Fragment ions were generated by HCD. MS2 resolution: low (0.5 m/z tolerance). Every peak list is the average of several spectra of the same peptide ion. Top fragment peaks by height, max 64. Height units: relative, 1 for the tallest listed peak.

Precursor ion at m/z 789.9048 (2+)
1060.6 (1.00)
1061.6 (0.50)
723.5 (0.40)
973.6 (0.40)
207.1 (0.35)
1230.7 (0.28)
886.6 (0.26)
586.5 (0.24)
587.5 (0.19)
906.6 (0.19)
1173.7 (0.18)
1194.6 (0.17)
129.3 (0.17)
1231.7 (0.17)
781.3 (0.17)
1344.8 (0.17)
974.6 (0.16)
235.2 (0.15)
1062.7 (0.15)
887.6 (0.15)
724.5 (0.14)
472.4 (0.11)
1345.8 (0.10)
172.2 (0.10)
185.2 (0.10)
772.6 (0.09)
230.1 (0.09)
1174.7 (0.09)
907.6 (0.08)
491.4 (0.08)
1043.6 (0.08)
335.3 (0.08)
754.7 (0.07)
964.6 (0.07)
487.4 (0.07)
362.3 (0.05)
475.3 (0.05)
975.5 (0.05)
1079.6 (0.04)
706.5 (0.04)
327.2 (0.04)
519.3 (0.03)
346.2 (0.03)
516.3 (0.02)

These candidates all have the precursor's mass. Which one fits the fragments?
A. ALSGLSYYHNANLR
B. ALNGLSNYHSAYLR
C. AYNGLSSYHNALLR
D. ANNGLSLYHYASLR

Candidate C.

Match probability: 99%
Marked peaks: 207.1 -> a2, 235.2 -> b2, 472.4 -> y4, 487.4 -> y8 2+, 491.4 -> a5, 519.3 -> b5, 586.5 -> y5, 706.5 -> y6-NH3, 723.5 -> y6, 724.5 -> y6 isotope, 754.7 -> y13 2+, 886.6 -> y7, 887.6 -> y7 isotope, 973.6 -> y8, 974.6 -> y8 isotope, 1043.6 -> y9-NH3, 1060.6 -> y9, 1061.6 -> y9 isotope, 1079.6 -> a10, 1173.7 -> y10, 1174.7 -> y10 isotope, 1230.7 -> y11, 1231.7 -> y11 isotope, 1344.8 -> y12, 1345.8 -> y12 isotope